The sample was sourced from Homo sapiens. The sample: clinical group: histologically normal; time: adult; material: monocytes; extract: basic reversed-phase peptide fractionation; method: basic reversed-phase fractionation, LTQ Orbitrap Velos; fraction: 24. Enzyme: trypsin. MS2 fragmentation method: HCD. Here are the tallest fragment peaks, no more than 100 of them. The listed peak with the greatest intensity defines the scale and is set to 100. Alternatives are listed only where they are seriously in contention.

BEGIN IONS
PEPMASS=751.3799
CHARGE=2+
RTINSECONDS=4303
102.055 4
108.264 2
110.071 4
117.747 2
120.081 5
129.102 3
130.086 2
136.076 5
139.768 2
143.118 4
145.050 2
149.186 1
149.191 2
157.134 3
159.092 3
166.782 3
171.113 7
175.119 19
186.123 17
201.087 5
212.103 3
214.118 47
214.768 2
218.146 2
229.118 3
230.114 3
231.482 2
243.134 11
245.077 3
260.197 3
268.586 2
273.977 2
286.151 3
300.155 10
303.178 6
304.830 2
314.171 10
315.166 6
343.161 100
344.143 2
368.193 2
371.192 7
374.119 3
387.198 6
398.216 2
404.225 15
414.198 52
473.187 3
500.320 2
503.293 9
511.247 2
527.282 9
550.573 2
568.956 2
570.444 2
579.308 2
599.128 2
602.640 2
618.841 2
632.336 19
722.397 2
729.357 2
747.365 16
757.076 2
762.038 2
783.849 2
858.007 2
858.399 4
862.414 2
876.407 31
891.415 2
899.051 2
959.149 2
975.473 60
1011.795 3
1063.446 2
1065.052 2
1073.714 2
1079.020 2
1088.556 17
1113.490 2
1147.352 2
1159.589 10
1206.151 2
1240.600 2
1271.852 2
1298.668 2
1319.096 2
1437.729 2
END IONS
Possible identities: {"[Carbamyl]-GLEAIVEDEVTQR": 0.99}
PTMs: carbamylation on the N-terminus | Theoretical neutral mass: 1500.7420 Da | Species: Homo sapiens | Order taken from the database: G1-L2
Annotation:
175.119  y1 +R
303.178  y2 +Q
404.225  y3 +T
503.293  y4 +V
632.336  y5 +E
747.365  y6 +D
876.407  y7 +E
975.473  y8 +V
1088.556  y9 +I
1159.589  y10 +A
214.118  b2 +[Carbamyl]-GL
343.161  b3 +E
414.198  b4 +A
527.282  b5 +I
286.151  y2-NH3
387.198  y3-NH3
729.357  y6-H2O
858.399  y7-H2O
186.123  a2
315.166  a3
201.087  internal-EA
212.103  internal-TQ-H2O
229.118  internal-VE
230.114  internal-TQ
243.134  internal-LE
245.077  internal-ED
314.171  internal-LEA
344.143  internal-VED
374.119  internal-EDE
473.187  internal-VEDE
102.055  imm E